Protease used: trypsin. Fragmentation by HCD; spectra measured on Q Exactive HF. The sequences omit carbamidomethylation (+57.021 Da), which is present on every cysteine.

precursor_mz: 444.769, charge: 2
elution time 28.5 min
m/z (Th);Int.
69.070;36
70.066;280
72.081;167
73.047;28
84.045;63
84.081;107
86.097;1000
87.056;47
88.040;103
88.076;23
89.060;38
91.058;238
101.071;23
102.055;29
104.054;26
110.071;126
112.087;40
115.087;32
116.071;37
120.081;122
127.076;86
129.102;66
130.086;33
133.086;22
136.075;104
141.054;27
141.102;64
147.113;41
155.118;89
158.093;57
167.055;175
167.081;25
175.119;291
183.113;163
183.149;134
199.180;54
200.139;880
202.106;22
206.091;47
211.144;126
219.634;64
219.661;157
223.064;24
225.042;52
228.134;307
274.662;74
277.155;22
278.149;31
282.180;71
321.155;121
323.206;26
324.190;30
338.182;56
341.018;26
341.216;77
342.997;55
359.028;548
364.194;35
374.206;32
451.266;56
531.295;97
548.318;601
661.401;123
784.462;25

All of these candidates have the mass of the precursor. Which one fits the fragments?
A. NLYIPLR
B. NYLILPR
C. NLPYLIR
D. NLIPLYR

D, that is, NLIPLYR.

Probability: 98%
Assignments:
* 70.066 = immonium P
* 86.097 = immonium L/I
* 87.056 = a1
* 112.087 = immonium R-NH3
* 136.075 = immonium Y
* 158.093 = y1-NH3
* 175.119 = y1
* 183.149 = int IP-CO
* 200.139 = a2
* 211.144 = int IP
* 228.134 = b2
* 274.662 = y4(2+)
* 277.155 = int LY
* 321.155 = y2-NH3
* 323.206 = b3-H2O
* 324.190 = b3-NH3
* 338.182 = y2
* 341.216 = b3
* 374.206 = int PLY
* 451.266 = y3
* 531.295 = y4-NH3
* 548.318 = y4
* 661.401 = y5